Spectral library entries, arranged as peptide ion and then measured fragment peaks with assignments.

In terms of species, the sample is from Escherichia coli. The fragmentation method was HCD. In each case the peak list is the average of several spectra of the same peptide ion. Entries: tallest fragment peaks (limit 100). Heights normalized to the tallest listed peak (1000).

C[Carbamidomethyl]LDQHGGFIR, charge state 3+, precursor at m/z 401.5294
> 101.07 = 63 (Q immonium)
> 110.07 = 507 (H immonium)
> 112.09 = 44 (R-17 immonium)
> 116.02 = 60
> 120.08 = 166 (F immonium)
> 127.09 = 89
> 129.07 = 45
> 129.10 = 409
> 130.09 = 164
> 133.04 = 199 (a1)
> 133.06 = 118
> 136.08 = 176
> 141.07 = 88
> 141.10 = 122
> 143.12 = 52
> 147.11 = 352
> 150.06 = 68
> 152.07 = 92
> 155.12 = 77
> 157.10 = 199
> 158.09 = 115 (y1-17)
> 159.08 = 438
> 161.04 = 57
> 169.10 = 183
> 171.11 = 44
> 173.09 = 89
> 173.13 = 390
> 175.12 = 793 (y1)
> 178.05 = 114
> 183.11 = 54
> 183.15 = 103
> 185.17 = 150
> 186.09 = 47
> 186.12 = 710
> 187.07 = 196
> 199.18 = 78
> 201.12 = 160
> 209.09 = 58
> 211.14 = 96
> 213.16 = 53
> 214.12 = 99
> 216.54 = 71
> 216.55 = 77
> 218.05 = 63
> 221.10 = 74
> 227.18 = 46
> 228.13 = 44
> 229.10 = 207
> 235.07 = 168
> 235.11 = 48
> 240.13 = 97
> 244.09 = 61
> 244.13 = 56
> 246.13 = 276 (a2)
> 249.10 = 95
> 258.15 = 107
> 260.20 = 76
> 271.18 = 87 (y2-17)
> 273.12 = 70
> 274.12 = 45 (b2)
> 276.16 = 61
> 279.10 = 61
> 288.20 = 134 (y2)
> 301.12 = 53
> 315.13 = 67
> 315.17 = 45
> 332.16 = 53
> 333.18 = 269
> 343.69 = 290 (y6^2)
> 357.25 = 610
> 385.22 = 53
> 385.71 = 148
> 390.20 = 47
> 398.71 = 95
> 399.21 = 504 (y7-17^2)
> 403.23 = 114
> 414.17 = 51
> 428.29 = 239
> 445.24 = 46
> 445.74 = 49
> 446.26 = 255
> 465.23 = 101 (y8^2)
> 492.29 = 105 (y4)
> 512.30 = 313
> 549.32 = 588 (y5)
> 559.35 = 95
> 591.35 = 375
> 601.37 = 92
> 603.35 = 75
> 611.36 = 122
> 646.38 = 279
> 682.40 = 124
> 685.39 = 156
> 686.37 = 177 (y6)
> 700.40 = 80
> 703.40 = 1000
> 783.45 = 168
> 809.43 = 47
> 889.48 = 56
> 890.48 = 74
Match probability: 99%

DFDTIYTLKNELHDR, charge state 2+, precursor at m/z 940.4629
> 136.08 = 80 (Y immonium)
> 147.11 = 67
> 175.12 = 465 (y1)
> 183.15 = 70
> 187.14 = 63
> 197.13 = 89
> 211.15 = 129
> 212.10 = 153
> 216.05 = 68
> 217.08 = 154 (DT internal)
> 217.12 = 92
> 219.50 = 72
> 223.15 = 82 (LH-28 internal)
> 226.12 = 137
> 229.16 = 371
> 230.12 = 75
> 235.11 = 254 (a2)
> 244.13 = 348
> 249.16 = 75 (IY-28 internal)
> 251.15 = 137 (LH internal)
> 263.10 = 269 (b2)
> 270.15 = 80
> 277.15 = 123 (IY internal)
> 282.18 = 75
> 290.15 = 128 (y2)
> 294.19 = 85
> 308.20 = 74
> 312.15 = 94 (DTI-18 internal)
> 314.17 = 162
> 325.19 = 76
> 330.16 = 71 (DTI internal)
> 331.16 = 100
> 332.15 = 134
> 337.22 = 231
> 360.20 = 92
> 365.22 = 416
> 378.13 = 270 (b3)
> 391.23 = 119
> 410.28 = 98
> 427.21 = 142 (y3)
> 440.25 = 149
> 441.25 = 193
> 461.17 = 587 (b4-18)
> 466.23 = 66
> 479.18 = 704 (b4)
> 496.28 = 85
> 499.30 = 186
> 512.29 = 112
> 525.31 = 72
> 527.29 = 233
> 540.29 = 184 (y4)
> 546.25 = 146
> 574.25 = 238 (b5-18)
> 581.35 = 63
> 592.27 = 119 (b5)
> 609.34 = 152
> 636.34 = 63
> 638.35 = 145
> 644.84 = 280 (y10^2)
> 677.39 = 108
> 683.35 = 72
> 692.87 = 69 (y11-17^2)
> 696.36 = 632
> 701.37 = 101 (y11^2)
> 726.36 = 96
> 745.92 = 102
> 746.42 = 116
> 751.90 = 134 (y12^2)
> 774.40 = 82
> 783.38 = 431 (y6)
> 801.41 = 93
> 809.40 = 67
> 809.92 = 75
> 852.49 = 577
> 865.48 = 88
> 875.48 = 120
> 882.95 = 71 (y14^2)
> 909.48 = 70
> 911.47 = 429 (y7)
> 917.16 = 110
> 917.35 = 183
> 922.46 = 81
> 923.47 = 152
> 931.46 = 160 (precursor-18^2)
> 931.95 = 222 (precursor-17^2)
> 970.50 = 220
> 1024.56 = 387 (y8)
> 1025.55 = 207 (y8 M+1)
> 1079.60 = 95
> 1108.59 = 102
> 1114.56 = 120
> 1125.60 = 726 (y9)
> 1225.68 = 66
> 1272.64 = 117
> 1288.67 = 1000 (y10)
> 1290.66 = 187
> 1353.78 = 683
> 1401.75 = 160 (y11)
> 1502.80 = 64 (y12)
> 1617.79 = 69
Match probability: 99%